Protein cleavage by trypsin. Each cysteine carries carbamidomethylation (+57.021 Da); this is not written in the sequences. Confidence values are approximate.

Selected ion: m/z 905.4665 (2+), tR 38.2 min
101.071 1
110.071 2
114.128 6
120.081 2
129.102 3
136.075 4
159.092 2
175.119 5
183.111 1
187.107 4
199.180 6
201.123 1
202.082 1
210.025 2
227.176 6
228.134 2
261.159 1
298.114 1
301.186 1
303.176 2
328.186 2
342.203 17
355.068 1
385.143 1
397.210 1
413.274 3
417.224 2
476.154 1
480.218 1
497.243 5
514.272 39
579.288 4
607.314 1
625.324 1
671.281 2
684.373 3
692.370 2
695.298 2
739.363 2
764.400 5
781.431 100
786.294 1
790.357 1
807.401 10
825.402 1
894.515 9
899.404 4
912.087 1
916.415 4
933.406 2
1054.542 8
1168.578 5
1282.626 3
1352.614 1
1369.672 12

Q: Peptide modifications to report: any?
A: No modifications to list.

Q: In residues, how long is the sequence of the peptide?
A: Residues: 16.

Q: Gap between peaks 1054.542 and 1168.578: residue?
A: Here the gap is 114.036, a match for asparagine (N) with its residue mass of 114.043.

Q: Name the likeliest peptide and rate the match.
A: ILDVSNNCIPGLPNQR
Certainty: 99%

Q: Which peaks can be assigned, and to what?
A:
immonium Q	101.071
y1	175.119
internal VS	187.107
a2	199.180
internal SN	202.082
b2	227.176
y2	303.176
internal LDV	328.186
b3	342.203
y3	417.224
internal SNNC	476.154
y4-NH3	497.243
y4	514.272
b6-NH3	625.324
y6	684.373
b7-NH3	739.363
y7-NH3	764.400
y7	781.431
y8	894.515
b8-NH3	899.404
b8	916.415
y9	1054.542
y10	1168.578
y11	1282.626
y12-NH3	1352.614
y12	1369.672

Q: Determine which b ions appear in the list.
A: b2, b3 and b8.

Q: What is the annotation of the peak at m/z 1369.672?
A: The ion y12 gives the peak at m/z 1369.672; it corresponds to the last 12 residues (SNNCIPGLPNQR), charge 1+.

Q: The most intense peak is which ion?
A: mz=781.431; ion=y7; description=the last 7 residues (PGLPNQR), charge 1+

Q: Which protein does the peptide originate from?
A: Cell wall hydroxyproline-rich glycoprotein (11446209, G7JK03, Medicago truncatula), residues 385 to 400 (not unique: other genes encoding it, 1).